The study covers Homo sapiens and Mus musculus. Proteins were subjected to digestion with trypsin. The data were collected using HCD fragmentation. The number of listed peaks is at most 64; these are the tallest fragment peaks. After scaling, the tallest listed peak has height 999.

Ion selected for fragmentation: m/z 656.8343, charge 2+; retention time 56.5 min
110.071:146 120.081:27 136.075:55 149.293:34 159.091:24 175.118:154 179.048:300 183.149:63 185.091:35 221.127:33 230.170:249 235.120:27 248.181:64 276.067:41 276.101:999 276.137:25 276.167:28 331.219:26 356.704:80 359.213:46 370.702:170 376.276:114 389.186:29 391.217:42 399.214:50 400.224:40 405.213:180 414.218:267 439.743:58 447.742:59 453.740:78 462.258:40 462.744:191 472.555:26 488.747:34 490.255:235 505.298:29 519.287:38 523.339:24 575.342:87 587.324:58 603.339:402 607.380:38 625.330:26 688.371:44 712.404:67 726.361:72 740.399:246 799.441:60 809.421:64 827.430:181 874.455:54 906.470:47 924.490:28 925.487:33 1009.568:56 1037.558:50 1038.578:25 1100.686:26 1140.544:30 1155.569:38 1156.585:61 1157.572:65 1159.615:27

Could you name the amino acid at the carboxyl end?
Cysteine (C).

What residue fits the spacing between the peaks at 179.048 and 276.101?
The gap comes to 97.053. The residue that fits is proline (P), residue mass 97.053.

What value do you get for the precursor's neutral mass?
Evaluating 2 × (m/z − 1.00728) gives 1311.654 Da.

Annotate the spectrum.
mz,ion
110.071,immonium H
179.048,y1
185.091,SP internal
230.170,tag ion
276.101,y2
331.219,a1
359.213,b1
370.702,b4(2+)
389.186,y3
405.213,b5-H2O(2+)
414.218,b5(2+)
453.740,b6-H2O(2+)
462.258,a2
462.744,b6(2+)
490.255,b2
519.287,b7(2+)
575.342,a3
603.339,b3
712.404,a4
740.399,b4
809.421,b5-H2O
827.430,b5
906.470,b6-H2O
924.490,b6
925.487,b6+i
1009.568,a7
1037.558,b7

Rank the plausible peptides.
[TMT6plex]-EMLHSPLPC[Carbamidomethyl] [99%]

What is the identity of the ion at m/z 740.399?
What appears at m/z 740.399 is b4, namely the first 4 residues (EMLH), charge 1+.